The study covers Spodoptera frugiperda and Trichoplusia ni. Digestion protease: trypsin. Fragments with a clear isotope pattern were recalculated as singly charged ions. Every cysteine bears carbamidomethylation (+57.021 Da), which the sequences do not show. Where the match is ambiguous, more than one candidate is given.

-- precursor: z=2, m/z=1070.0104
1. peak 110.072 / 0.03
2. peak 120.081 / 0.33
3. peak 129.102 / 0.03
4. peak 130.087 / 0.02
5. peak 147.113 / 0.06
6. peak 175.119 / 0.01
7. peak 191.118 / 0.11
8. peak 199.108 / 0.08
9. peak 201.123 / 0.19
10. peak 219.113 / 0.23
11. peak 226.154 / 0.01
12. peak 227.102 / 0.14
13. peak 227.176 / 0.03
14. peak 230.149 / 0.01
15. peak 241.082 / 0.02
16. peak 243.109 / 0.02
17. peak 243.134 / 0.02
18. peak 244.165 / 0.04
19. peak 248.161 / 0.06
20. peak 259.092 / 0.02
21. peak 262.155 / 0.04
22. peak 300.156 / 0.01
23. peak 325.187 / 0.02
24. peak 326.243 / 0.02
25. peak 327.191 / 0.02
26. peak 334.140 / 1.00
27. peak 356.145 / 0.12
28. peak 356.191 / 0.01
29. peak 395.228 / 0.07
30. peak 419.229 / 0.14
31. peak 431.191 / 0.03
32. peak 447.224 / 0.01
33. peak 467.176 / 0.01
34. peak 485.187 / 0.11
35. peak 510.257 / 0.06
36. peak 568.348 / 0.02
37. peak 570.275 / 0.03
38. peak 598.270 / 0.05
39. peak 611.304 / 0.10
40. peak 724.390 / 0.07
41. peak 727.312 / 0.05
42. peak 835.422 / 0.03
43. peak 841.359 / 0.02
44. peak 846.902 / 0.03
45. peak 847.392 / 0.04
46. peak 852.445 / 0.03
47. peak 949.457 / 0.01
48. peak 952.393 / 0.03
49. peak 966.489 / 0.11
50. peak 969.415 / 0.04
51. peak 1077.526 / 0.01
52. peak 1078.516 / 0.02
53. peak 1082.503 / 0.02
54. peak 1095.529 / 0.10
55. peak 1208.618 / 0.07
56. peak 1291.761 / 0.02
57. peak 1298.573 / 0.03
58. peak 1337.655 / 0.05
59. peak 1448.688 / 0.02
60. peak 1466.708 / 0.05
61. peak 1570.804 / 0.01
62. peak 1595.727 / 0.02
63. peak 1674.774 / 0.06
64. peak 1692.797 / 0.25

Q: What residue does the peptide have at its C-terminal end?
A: Lysine (K).

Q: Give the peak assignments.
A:
- b3, 334.140
- imm(F), 120.081
- y14, 1692.797
- b2, 219.113
- a4, 419.229
- internal PE, 227.102
- internal PEE, 356.145
- a2, 191.118
- y8, 966.489
- internal PEEE, 485.187
- y5, 611.304
- y9, 1095.529
- internal PE-CO, 199.108
- y6, 724.390
- y3, 395.228
- y10, 1208.618
- y2, 248.161
- y1, 147.113
- y4, 510.257
- y14-H2O, 1674.774
- y12, 1466.708
- internal PEEELE, 727.312
- y11, 1337.655
- internal PEEEL, 598.270
- y14(2+) M+1, 847.392
- y7, 852.445
- y1-H2O, 129.102
- y14(2+), 846.902
- y7-NH3, 835.422
- y1-NH3, 130.087
- y12-H2O, 1448.688
- internal EE, 259.092
- internal NQ, 243.109
- y9-H2O M+1, 1078.516
- internal EE-H2O, 241.082
- internal EL, 243.134
- internal ADI, 300.156
- b4, 447.224
- internal NQL, 356.191
- y2-H2O, 230.149
- y9-H2O, 1077.526
- y8-NH3, 949.457

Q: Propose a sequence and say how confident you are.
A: FADIPEEELENQLTDFTK
ID confidence: 0.99

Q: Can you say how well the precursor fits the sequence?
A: Taking 1070.0100 as the calculated m/z, the error equals +0.3 ppm.

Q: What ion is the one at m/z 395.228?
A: That's y3 at m/z 395.228, in other words the last 3 residues (FTK), charge 1+.

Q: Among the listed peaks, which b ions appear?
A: b2, b3 and b4.